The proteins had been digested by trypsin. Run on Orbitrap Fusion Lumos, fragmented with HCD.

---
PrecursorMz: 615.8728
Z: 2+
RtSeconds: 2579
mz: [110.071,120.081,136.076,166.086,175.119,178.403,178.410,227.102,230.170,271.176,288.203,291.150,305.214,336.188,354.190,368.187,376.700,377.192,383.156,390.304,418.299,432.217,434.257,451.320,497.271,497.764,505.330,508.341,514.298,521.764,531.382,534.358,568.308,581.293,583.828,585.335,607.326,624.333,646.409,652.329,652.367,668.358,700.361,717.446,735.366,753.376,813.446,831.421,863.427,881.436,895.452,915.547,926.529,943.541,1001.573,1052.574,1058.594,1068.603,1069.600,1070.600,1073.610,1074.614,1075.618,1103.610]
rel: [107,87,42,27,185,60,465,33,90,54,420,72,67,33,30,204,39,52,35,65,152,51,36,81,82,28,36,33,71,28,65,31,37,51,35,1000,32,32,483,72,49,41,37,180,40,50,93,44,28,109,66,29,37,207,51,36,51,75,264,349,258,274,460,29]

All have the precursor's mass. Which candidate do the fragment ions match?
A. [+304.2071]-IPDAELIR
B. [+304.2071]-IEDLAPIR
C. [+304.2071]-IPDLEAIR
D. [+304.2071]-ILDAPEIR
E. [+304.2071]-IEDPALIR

The peptide is [+304.2071]-ILDAPEIR (D). b and y ions that find a matching peak: 5 for A, 5 for B, 5 for C, 11 for D and 5 for E.

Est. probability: 99%
Ion assignments:
- y1+, 175.119
- PE internal, 227.102
- y2-NH3+, 271.176
- y2+, 288.203
- cleaved tag, 305.214
- a1+, 390.304
- b1+, 418.299
- y4-NH3+, 497.271
- y4+, 514.298
- b2+, 531.382
- y5-NH3+, 568.308
- y5+, 585.335
- b3+, 646.409
- y6+, 700.361
- b4+, 717.446
- y7+, 813.446
- a6+, 915.547
- b6+, 943.541